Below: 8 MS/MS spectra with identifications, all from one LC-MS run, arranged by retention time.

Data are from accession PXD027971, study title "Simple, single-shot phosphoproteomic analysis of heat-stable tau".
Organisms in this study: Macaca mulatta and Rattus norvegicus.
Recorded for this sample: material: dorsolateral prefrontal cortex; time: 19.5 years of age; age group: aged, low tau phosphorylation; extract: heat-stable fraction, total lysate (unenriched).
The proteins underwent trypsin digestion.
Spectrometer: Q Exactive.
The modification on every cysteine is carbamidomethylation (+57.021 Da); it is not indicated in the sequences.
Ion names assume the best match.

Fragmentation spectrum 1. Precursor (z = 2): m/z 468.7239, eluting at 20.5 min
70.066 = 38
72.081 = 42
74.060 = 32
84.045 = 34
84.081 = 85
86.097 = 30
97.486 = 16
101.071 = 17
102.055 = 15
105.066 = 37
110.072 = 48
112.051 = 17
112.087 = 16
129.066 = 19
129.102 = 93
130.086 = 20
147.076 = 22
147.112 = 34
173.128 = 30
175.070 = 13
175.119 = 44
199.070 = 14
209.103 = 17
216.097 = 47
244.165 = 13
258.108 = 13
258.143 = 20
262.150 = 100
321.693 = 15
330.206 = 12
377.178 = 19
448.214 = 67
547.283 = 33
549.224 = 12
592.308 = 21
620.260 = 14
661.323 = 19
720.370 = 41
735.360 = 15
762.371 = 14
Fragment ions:
ion	m/z
y1 +R	175.12
y2 +S	262.15
y3 +D	377.18
y4 +A	448.21
y5 +V	547.28
y6 +N	661.32
y7 +T	762.37
b2 +SS	175.07
y4-17^2	216.10
b3-18	258.11
a2	147.08
immonium V	72.08
immonium T	74.06
immonium R-17	112.09
Candidate: SSTNVADSR, probability 99%
Mods: none
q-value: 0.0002
Organism: Macaca mulatta
Precursor neutral mass: 935.433 Da
Residues the ladder does not order: none

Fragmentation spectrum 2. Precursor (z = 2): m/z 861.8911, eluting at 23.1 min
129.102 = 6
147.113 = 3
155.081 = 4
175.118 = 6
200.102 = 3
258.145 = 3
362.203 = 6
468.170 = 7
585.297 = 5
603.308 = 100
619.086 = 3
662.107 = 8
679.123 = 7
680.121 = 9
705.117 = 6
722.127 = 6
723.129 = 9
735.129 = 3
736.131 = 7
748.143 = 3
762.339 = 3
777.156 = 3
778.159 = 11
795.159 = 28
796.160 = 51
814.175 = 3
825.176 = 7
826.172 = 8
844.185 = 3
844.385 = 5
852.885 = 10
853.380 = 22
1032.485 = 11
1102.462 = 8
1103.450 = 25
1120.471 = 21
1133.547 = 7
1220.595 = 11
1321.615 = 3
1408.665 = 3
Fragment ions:
ion	m/z
y1 +K	147.11
y3 +SQ	362.20
y6 +PGS	603.31
y10	1032.49
y11 +T	1133.55
y13 +TS	1321.62
y14 +S	1408.67
y15^2 +D	762.34
b2 +QA	200.10
b11	1120.47
y1-18	129.10
y2-17	258.15
y6-18	585.30
b11-18	1102.46
b11-17	1103.45
parent-18^2	852.89
parent-17^2	853.38
internal PG	155.08
Candidate: QADSTSTGKEDPGSSQK, probability 99%
Mods: none
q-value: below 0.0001
Organism: Macaca mulatta
Precursor neutral mass: 1721.768 Da
Residues the ladder does not order: Q1-A2, T5-S6, G8-D11, P12-S14, S15-Q16

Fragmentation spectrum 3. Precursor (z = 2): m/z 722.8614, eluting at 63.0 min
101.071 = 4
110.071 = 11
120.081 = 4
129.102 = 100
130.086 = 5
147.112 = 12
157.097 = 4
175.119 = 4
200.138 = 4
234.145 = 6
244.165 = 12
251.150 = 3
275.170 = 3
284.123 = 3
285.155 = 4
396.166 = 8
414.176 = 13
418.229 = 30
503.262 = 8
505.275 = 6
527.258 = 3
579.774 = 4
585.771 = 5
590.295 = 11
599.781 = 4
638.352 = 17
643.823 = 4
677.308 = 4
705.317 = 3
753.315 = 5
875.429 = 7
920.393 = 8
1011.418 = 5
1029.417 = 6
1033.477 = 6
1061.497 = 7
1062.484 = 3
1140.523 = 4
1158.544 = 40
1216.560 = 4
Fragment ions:
ion	m/z
y1 +K	147.11
y3 +GA	275.17
y5 +PM	503.26
y6 +S	590.30
y7 +D	705.32
y9 +GL	875.43
y11 +GE	1061.50
y12 +P	1158.54
y12^2	579.77
y13^2 +K	643.82
b12^2	585.77
y1-18	129.10
y1-17	130.09
y2-18	200.14
y12-18	1140.52
internal PGE	284.12
Candidate: SAKPGEGLDSPMGAK, probability 99%
Mods: none
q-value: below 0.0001
Precursor neutral mass: 1443.708 Da
Residues the ladder does not order: S1-A2, G5-E6, G7-L8, P11-M12, G13-A14
Probable second peptide in the scan: EFHLNESGDPSSK, charge 2, m/z 723.83; its peaks: y2 234.15, b3 414.18, y4 418.23, b4 527.26, y7 677.31, y9 920.39, y10 1033.48

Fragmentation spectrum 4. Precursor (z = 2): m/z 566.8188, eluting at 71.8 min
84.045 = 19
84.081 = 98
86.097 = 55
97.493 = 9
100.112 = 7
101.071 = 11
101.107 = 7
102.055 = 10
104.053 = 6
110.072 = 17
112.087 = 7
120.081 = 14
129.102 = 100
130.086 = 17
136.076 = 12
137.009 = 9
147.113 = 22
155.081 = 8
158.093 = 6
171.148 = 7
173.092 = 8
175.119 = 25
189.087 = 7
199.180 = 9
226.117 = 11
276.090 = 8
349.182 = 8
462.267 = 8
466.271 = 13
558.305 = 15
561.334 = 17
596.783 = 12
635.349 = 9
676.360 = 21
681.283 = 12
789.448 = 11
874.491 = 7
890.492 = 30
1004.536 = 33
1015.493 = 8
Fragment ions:
ion	m/z
y1 +R	175.12
y3 +SS	349.18
y4 +L	462.27
y5 +V	561.33
y6 +D	676.36
y7 +I	789.45
y8 +T	890.49
y9 +N	1004.54
y1-17	158.09
b2-17	226.12
a1	101.11
parent-17^2	558.31
immonium K-17	84.08
immonium L/I	86.10
immonium R-17	112.09
Candidate: KNTIDVLSSR, probability 99%
Mods: none
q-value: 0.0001
Precursor neutral mass: 1131.623 Da
Residues the ladder does not order: none

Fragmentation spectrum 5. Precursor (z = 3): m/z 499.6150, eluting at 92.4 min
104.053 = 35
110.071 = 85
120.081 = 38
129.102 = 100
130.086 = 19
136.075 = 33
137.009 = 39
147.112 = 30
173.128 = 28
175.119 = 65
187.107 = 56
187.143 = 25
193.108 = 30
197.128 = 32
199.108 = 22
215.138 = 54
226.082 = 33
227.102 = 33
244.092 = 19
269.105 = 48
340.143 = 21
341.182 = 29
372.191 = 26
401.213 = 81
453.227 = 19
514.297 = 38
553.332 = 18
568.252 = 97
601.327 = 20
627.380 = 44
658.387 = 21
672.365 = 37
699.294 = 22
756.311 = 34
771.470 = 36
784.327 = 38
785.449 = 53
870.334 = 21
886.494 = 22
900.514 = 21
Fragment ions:
ion	m/z
y1 +R	175.12
y3 +PE	401.21
y4 +I	514.30
y5 +L	627.38
a2	215.14
Candidate: ELSTPDKVLIPER, probability 90%
Mods: none
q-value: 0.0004
Precursor neutral mass: 1495.823 Da
Residues the ladder does not order: E1-V8, P11-E12

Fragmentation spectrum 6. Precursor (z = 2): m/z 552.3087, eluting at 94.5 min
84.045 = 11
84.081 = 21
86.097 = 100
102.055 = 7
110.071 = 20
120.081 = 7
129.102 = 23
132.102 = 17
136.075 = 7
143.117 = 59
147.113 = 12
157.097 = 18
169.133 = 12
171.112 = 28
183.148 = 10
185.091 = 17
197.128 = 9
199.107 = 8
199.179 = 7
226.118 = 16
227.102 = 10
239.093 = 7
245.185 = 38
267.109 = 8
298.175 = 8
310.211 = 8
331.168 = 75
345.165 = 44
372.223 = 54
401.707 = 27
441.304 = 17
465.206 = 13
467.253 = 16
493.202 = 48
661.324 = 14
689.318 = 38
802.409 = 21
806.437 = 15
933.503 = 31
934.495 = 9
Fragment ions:
ion	m/z
y1 +K	147.11
y3 +PQ	372.22
y7	806.44
b2 +SP	185.09
b3 +L	298.18
y1-18	129.10
a2	157.10
immonium Q-17	84.05
immonium K-17	84.08
immonium L/I	86.10
immonium F	120.08
Candidate: SPLSTFVPQK, probability 90%
Mods: none
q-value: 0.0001
Organism: Macaca mulatta
Precursor neutral mass: 1102.603 Da
Residues the ladder does not order: S1-P2, S4-V7, P8-Q9

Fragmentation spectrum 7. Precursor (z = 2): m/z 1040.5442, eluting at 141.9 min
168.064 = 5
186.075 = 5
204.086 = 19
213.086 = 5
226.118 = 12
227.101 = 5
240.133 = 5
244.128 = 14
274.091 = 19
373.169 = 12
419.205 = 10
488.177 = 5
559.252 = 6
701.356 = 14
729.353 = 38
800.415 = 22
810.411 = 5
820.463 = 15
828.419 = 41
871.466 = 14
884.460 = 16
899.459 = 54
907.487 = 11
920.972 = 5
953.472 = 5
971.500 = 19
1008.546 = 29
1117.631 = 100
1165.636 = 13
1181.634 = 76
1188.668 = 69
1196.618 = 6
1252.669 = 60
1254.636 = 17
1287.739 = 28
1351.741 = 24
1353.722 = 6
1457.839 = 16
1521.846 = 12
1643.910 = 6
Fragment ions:
ion	m/z
y3 +PM[+15.9949]R	419.21
y8	884.46
y9 +S	971.50
y11 +PI	1181.63
y12 +A	1252.67
y13 +V	1351.74
y15 +GL	1521.85
b2 +KD	244.13
b3 +E	373.17
b4 +W	559.25
b6 +GL	729.35
b7 +V	828.42
b8 +A	899.46
b11 +PIS	1196.62
y8-64	820.46
y9-18	953.47
y11-64	1117.63
y12-64	1188.67
y13-64	1287.74
y15-64	1457.84
b2-18	226.12
b2-17	227.10
b7-18	810.41
b17-17^2	871.47
a6	701.36
parent-64^2	1008.55
internal DEWG	488.18
Candidate: KDEWGLVAPISPGPLTPM[+15.9949]R, probability 99%
Mods: oxidation on M18
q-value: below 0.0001
Precursor neutral mass: 2079.074 Da
Residues the ladder does not order: K1-D2, G5-L6, P9-I10, P12-T16, P17-R19

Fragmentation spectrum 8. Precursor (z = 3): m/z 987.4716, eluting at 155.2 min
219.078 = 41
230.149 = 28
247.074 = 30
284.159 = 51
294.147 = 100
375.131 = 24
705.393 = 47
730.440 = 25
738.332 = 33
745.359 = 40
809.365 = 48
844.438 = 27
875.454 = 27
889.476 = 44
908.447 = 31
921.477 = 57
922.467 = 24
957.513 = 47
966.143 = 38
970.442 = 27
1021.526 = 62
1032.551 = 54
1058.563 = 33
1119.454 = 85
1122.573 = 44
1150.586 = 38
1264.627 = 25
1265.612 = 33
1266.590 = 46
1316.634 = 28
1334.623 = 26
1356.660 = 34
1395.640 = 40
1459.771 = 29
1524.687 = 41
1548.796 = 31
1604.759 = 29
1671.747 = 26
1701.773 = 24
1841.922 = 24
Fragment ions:
ion	m/z
y2 +M[+15.9949]K	294.15
y6	738.33
y7 +A	809.37
y8 +V	908.45
y9 +L	1021.53
y10 +T	1122.57
y12 +GH	1316.63
y17	1841.92
y17^2	921.48
b2 +DM	247.07
b3 +Q	375.13
b10	1119.45
b16	1701.77
b18^2 +HT	970.44
y2-64	230.15
y8-64	844.44
y10-64	1058.56
y17-64^2	889.48
a2	219.08
parent-64^3	966.14
Candidate: DMQGTEEEKAPPALFGHTLVASLEDM[+15.9949]K, probability 90%
Mods: oxidation on M26
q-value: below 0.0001
Precursor neutral mass: 2959.393 Da
Residues the ladder does not order: D1-M2, G4-A10, P11-F15, S22-D25, M26-K27